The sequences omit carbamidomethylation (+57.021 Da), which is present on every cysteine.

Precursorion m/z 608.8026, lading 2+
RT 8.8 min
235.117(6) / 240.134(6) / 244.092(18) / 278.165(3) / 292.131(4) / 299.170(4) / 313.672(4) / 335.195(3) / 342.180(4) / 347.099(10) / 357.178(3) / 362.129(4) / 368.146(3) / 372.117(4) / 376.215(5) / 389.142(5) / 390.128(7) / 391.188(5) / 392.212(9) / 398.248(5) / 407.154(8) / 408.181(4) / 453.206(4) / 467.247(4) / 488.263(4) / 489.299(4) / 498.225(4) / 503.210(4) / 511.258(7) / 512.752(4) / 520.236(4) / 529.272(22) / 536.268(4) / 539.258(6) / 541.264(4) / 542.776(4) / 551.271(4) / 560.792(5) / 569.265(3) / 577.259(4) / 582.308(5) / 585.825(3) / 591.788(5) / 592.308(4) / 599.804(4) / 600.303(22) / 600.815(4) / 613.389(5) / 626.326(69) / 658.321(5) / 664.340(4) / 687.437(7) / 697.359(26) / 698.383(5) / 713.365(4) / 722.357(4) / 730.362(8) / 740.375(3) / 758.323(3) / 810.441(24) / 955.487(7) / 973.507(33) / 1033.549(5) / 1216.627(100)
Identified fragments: y3 (335.195), y4 (392.212), y5 (529.272), y6 (626.326), y7 (697.359), y8 (810.441), y9 (973.507), b2 (244.092), b3 (407.154), b4 (520.236), y5-H2O (511.258), y9-H2O (955.487), y10-NH3++ (542.776), b3-H2O (389.142), b3-NH3 (390.128), b4-NH3 (503.210), int PH (235.117)
Interpretation: DQYLAPHGTSK
Match confidence: very strong
Molecular formula: C53H81N15O18 | Calculated mass: 1215.5884 Da | Precursor mass error: +1.8 ppm | Bond coverage: 7 of 10 | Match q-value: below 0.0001 | Order taken from the database: D1-Q2, T9-K11

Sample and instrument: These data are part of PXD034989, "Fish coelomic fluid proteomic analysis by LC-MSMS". For digestion, trypsin was used. The instrument in this experiment was timsTOF Pro.